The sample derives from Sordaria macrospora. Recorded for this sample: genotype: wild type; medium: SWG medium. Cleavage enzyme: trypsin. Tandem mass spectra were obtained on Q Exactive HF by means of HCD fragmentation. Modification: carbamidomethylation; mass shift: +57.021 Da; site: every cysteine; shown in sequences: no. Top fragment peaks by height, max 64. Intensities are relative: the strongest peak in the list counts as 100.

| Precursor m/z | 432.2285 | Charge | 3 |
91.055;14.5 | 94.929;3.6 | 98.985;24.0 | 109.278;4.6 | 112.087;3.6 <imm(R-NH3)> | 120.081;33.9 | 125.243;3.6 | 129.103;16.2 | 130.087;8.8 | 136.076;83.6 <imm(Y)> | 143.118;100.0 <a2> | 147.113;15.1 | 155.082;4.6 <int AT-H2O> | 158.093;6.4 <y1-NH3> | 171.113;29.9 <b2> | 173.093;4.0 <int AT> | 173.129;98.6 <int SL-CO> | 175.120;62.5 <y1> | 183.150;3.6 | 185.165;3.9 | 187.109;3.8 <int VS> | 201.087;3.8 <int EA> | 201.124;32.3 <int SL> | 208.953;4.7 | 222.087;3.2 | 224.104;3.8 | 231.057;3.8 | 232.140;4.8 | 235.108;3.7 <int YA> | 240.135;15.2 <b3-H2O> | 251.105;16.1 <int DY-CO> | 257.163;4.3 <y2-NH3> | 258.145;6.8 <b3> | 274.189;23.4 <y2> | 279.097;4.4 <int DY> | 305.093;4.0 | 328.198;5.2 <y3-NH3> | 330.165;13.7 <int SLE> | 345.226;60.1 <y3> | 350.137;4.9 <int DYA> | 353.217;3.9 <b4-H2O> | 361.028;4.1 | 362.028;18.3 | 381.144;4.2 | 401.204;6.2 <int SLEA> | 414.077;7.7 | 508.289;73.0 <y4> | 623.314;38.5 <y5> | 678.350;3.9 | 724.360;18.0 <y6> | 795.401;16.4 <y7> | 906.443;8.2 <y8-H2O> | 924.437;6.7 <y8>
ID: AVSLEATDYAVR 0.99
Mods: none
Intensity explained: 80%
Bond coverage: 10 of 11
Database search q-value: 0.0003
Protein match: Branched-chain-amino-acid aminotransferase (SMACR_03391, A0A8S8ZV85)
Species: Sordaria macrospora
Neutral mass: 1293.664 Da
Stretches of unproven order: A1-V2